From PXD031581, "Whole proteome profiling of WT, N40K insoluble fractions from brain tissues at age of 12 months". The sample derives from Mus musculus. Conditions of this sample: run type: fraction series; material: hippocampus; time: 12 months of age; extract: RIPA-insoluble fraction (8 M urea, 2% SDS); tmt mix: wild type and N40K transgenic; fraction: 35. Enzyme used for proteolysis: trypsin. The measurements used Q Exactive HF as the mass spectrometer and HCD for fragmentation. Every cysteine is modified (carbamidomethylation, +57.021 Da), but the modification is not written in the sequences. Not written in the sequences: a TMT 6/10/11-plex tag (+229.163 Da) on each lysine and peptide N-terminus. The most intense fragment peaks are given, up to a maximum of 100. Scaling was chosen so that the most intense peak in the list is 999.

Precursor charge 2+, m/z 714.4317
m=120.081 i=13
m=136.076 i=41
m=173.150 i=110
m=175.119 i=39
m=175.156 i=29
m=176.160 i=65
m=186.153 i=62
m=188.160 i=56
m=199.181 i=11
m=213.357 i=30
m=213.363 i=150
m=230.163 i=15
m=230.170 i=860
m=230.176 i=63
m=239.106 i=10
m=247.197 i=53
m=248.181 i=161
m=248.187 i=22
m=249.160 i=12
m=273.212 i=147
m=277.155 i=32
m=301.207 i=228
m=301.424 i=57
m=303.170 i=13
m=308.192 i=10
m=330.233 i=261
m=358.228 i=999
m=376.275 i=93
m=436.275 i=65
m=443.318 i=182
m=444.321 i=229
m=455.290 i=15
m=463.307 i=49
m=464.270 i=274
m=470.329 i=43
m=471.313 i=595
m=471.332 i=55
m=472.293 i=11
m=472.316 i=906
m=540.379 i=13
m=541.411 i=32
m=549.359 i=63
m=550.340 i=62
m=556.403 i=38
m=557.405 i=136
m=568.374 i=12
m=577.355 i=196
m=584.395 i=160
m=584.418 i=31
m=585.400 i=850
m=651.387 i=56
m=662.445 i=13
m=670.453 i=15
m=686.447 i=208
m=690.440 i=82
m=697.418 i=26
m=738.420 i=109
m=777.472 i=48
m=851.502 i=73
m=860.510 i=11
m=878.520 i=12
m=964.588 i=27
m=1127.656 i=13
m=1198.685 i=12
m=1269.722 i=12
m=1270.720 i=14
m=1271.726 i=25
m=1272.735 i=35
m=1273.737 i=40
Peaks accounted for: y1 at 376.275, y2 at 463.307, y3 at 550.340, y4 at 651.387, y5 at 738.420, y6 at 851.502, y7 at 964.588, y8 at 1127.656, b1 at 301.207, b2 at 464.270, b3 at 577.355, b4 at 690.440, b5 at 777.472, b6 at 878.520, b6-H2O at 860.510, a1 at 273.212, a2 at 436.275, a3 at 549.359, a4 at 662.445, imm Y at 136.076, whole tag at 230.170
Peptide: AYLLSTSSK (0.99)
Chemical formula: C59[13C]8H112N12[15N]2O19 | Precursor error: +3.6 ppm | Backbone bonds with an ion: 8 of 8 | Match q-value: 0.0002 | Taxon: Mus musculus | Order not shown by the fragments: none